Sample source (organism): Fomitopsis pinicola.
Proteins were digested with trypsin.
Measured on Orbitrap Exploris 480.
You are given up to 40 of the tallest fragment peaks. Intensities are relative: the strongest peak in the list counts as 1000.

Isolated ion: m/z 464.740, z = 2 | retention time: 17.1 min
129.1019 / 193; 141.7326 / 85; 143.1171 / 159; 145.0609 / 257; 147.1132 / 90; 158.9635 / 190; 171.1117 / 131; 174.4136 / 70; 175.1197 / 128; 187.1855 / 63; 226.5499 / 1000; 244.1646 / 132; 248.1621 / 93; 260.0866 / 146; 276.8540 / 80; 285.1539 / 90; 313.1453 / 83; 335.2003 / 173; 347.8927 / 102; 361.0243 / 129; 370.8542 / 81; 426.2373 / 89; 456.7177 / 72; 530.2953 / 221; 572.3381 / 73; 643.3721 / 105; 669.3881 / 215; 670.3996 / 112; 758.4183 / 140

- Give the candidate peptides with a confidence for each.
  SGDPSQLPK
How sure: 99%
Next best: none

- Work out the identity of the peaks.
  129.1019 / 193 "y1-H2O"; 141.7326 / 85 "unassigned"; 143.1171 / 159 "unassigned"; 145.0609 / 257 "b2"; 147.1132 / 90 "y1"; 158.9635 / 190 "unassigned"; 171.1117 / 131 "unassigned"; 174.4136 / 70 "unassigned"; 175.1197 / 128 "unassigned"; 187.1855 / 63 "unassigned"; 226.5499 / 1000 "unassigned"; 244.1646 / 132 "y2"; 248.1621 / 93 "unassigned"; 260.0866 / 146 "b3"; 276.8540 / 80 "unassigned"; 285.1539 / 90 "unassigned"; 313.1453 / 83 "unassigned"; 335.2003 / 173 "y6++"; 347.8927 / 102 "unassigned"; 361.0243 / 129 "unassigned"; 370.8542 / 81 "unassigned"; 426.2373 / 89 "unassigned"; 456.7177 / 72 "unassigned"; 530.2953 / 221 "unassigned"; 572.3381 / 73 "y5"; 643.3721 / 105 "unassigned"; 669.3881 / 215 "y6"; 670.3996 / 112 "unassigned"; 758.4183 / 140 "unassigned"

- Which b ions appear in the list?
  b2 and b3.

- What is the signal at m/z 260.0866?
  That peak, m/z 260.0866, is b3: the first 3 residues (SGD), charge 1+.

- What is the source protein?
  E3 ubiquitin-protein ligase (DAEQUDRAFT_807816, A0A165TY60, Daedalea quercina), residues 808 to 816 (other genes whose proteins hold it: 1).